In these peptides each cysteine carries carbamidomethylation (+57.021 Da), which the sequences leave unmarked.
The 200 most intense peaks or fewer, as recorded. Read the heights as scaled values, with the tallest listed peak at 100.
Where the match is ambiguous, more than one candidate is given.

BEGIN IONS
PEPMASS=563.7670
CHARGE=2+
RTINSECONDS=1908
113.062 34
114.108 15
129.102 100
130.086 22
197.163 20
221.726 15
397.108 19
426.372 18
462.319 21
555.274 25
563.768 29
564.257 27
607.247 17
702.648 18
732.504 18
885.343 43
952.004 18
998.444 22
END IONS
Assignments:
885.343 → y7
998.444 → y8
129.102 → y1-H2O
130.086 → y1-NH3
563.768 → p^2
Candidate peptides:
1) KISEEDYDK (highly likely)
Modifications: none; Chemical formula: C48H75N11O20; Monoisotopic mass: 1125.5190 Da; Error: +0.4 ppm; Matched intensity: 45%; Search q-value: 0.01; Stretches of unproven order: S3-K9

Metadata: The analysed material came from Physcomitrium patens. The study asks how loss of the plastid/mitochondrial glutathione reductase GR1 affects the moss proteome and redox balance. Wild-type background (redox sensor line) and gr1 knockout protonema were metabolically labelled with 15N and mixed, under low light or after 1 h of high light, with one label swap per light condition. The sample: material: protonema; treatment: low light; mixed genotypes: wild type background (plastid roGFP2 sensor line) and gr1 knockout. Proteolysis was carried out with trypsin. Instrument = Q Exactive; fragmentation = HCD.